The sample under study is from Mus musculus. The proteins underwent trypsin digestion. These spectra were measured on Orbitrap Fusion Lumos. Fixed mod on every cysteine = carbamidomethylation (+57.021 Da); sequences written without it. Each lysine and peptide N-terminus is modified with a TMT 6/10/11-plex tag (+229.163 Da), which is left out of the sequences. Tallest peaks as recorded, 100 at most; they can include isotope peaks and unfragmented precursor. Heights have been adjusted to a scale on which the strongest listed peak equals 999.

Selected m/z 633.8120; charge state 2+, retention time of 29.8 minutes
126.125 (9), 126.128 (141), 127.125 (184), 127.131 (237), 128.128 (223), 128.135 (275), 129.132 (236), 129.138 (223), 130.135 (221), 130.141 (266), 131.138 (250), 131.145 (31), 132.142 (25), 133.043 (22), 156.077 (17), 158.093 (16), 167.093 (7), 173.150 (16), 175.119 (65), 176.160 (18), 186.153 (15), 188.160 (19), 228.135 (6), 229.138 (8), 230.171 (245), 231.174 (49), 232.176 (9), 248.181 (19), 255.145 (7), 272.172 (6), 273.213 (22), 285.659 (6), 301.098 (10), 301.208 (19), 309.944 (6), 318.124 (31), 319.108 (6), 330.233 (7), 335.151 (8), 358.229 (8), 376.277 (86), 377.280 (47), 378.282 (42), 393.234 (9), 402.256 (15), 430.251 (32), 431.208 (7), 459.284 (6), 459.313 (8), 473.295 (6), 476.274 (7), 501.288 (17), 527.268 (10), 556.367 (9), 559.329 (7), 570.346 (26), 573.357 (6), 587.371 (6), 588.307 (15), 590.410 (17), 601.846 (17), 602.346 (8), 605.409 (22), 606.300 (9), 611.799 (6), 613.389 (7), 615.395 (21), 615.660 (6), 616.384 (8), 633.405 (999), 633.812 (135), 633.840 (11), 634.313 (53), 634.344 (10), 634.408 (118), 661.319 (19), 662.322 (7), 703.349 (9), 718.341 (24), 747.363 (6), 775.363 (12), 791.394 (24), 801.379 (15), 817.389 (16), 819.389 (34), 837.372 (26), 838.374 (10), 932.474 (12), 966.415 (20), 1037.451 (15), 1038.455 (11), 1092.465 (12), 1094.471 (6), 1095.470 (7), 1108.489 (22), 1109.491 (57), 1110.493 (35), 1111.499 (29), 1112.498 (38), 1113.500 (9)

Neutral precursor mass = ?
1265.609 Da = 2 × (m/z − 1.00728).

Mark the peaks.
175.119 (y1) | 335.151 (y2) | 606.300 (y5) | 837.372 (y7) | 966.415 (y8) | 301.208 (b1) | 430.251 (b2) | 501.288 (b3) | 661.319 (b4) | 718.341 (b5) | 819.389 (b6) | 932.474 (b7) | 158.093 (y1-NH3) | 318.124 (y2-NH3) | 431.208 (y3-NH3) | 801.379 (b6-H2O) | 273.213 (a1) | 402.256 (a2) | 473.295 (a3) | 791.394 (a6) | 633.812 (p^2+) | 301.098 (int CGT-H2O) | 319.108 (int CGT) | 133.043 (C(cam) immonium) | 230.171 (tag ion) | 126.125 (tag reporter) | 126.128 (tag reporter) | 127.125 (tag reporter) | 127.131 (tag reporter) | 128.128 (tag reporter) | 128.135 (tag reporter) | 129.132 (tag reporter) | 129.138 (tag reporter) | 130.135 (tag reporter) | 130.141 (tag reporter) | 131.138 (tag reporter) | 131.145 (tag reporter) | 132.142 (tag reporter isotope) | 231.174 (tag ion isotope) | 232.176 (tag ion 2nd isotope) | 634.313 (p^2+ isotope) | 662.322 (b4 isotope) | 838.374 (y7 isotope)

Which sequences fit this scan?
AEACGTLCR [confident]

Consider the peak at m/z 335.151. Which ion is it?
Ion y2 is the peak at m/z 335.151: the last 2 residues (CR), charge 1+.